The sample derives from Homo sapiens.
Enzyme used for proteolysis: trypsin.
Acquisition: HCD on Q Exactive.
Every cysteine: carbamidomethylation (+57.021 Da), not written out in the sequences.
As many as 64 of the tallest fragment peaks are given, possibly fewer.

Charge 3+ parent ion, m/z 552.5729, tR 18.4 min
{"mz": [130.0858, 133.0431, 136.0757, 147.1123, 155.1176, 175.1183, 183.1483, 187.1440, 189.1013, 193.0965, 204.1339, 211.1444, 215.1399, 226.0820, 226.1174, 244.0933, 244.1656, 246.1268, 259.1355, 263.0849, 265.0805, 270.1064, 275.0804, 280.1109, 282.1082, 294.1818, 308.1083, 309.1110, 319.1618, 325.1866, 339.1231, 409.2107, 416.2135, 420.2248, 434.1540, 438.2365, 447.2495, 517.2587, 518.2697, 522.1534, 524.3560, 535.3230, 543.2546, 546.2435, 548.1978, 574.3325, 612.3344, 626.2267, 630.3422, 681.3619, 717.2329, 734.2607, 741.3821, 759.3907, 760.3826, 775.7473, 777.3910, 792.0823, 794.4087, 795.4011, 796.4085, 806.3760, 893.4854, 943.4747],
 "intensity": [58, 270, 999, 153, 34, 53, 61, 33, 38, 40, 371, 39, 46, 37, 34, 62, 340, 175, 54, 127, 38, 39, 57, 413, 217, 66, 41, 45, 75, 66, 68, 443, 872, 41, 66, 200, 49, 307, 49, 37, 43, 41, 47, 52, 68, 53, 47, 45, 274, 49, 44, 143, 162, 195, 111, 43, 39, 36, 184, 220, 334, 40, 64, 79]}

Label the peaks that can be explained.
y1: 147.1123
y2: 204.1339
y3: 319.1618
y4: 416.2135
y5: 517.2587
y5²⁺: 259.1355
y6: 630.3422
y7: 759.3907
b3: 434.1540
b4: 548.1978
b6: 734.2607
y1-NH3: 130.0858
y6-H2O: 612.3344
y7-H2O: 741.3821
y10-NH3²⁺: 546.2435
b6-NH3: 717.2329
a1: 133.0431
a2: 246.1268
LT-CO internal: 187.1440
LT internal: 215.1399
NE-H2O internal: 226.0820
NE internal: 244.0933
PDG internal: 270.1064
CN internal: 275.0804
immonium Y: 136.0757

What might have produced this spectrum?
CLCNEGYELTPDGK, probability 99%

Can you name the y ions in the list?
y1, y2, y3, y4, y5, y6 and y7.

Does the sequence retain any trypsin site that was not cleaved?
None were missed.

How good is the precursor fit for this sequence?
The calculated m/z equals 552.5728; accordingly, the error equals +0.1 ppm.

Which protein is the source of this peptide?
Fibrillin-2 (FBN2, P35556), residues 1999 to 2012.